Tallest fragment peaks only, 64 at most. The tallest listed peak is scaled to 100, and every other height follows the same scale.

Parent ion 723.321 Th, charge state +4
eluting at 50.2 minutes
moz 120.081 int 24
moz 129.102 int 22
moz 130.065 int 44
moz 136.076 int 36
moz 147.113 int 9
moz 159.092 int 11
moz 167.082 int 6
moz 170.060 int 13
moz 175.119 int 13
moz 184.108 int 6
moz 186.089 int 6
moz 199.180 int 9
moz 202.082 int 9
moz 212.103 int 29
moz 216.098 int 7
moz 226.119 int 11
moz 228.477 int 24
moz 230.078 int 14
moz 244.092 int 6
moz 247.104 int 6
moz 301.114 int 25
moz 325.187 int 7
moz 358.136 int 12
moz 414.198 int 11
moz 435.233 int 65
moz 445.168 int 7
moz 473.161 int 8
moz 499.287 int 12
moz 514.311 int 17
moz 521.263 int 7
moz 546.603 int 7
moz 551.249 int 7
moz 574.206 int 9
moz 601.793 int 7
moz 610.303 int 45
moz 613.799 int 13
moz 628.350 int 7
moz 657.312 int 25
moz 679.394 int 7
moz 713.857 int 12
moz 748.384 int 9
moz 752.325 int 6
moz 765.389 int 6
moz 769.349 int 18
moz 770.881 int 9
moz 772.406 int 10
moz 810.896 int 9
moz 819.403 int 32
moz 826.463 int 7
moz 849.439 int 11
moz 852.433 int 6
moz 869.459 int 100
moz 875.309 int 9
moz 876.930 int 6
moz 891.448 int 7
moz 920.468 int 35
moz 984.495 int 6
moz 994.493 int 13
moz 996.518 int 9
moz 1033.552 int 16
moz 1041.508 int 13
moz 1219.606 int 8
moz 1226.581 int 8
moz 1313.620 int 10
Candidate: NDQDTWDYTNPNLSGQGDPGSNPNKR
Conf.: near certain, 99%
Modified residues: none; Elemental formula: C119H176N38O47; Monoisotopic mass: 2889.2550 Da; Bond coverage: 17 of 25; Source protein: Heterogeneous nuclear ribonucleoprotein L (HNRNPL, P14866); Position in protein: 278-303; Protein's organism: Homo sapiens; Precursor neutral mass: 2889.255 Da; Residues whose order the peaks leave open: N1-D2, W6-D7, Y8-N10, G15-Q16, G20-S21, P23-K25
Fragment ions: 869.459 [y8]; 435.233 [y8 2+]; 136.076 [imm Y]; 819.403 [y16 2+]; 212.103 [internal NP]; 301.114 [internal QGD]; 657.312 [y13 2+]; 514.311 [y4]; 230.078 [b2]; 1041.508 [y10]; 175.119 [y1]; 613.799 [y12 2+]; 358.136 [b3]; 713.857 [y14 2+]; 159.092 [imm W]; 772.406 [y7]; 1313.620 [y13]; 202.082 [a2]; 810.896 [y16-NH3 2+]; 574.206 [b5]; 875.309 [b7]; 770.881 [y15 2+]; 473.161 [b4]; 1226.581 [y12]; 628.350 [y5]; 445.168 [a4]; 325.187 [internal PNL]; 546.603 [y16 3+]; 521.263 [y10 2+]; 216.098 [internal TN]; 244.092 [internal DQ]; 184.108 [internal NP-CO]; 852.433 [y8-NH3]; 186.089 [internal GQ]; 984.495 [y9]

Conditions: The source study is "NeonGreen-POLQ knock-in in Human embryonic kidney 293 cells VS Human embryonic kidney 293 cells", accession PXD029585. The sample was taken from Homo sapiens. Recorded for this sample: strain: HEK-293T; material: nuclear extract; extract: mNeonGreen-Trap immunoprecipitation. Proteolytic enzyme: trypsin. The fragmentation method was HCD, and the measurements were made on Orbitrap Exploris 480.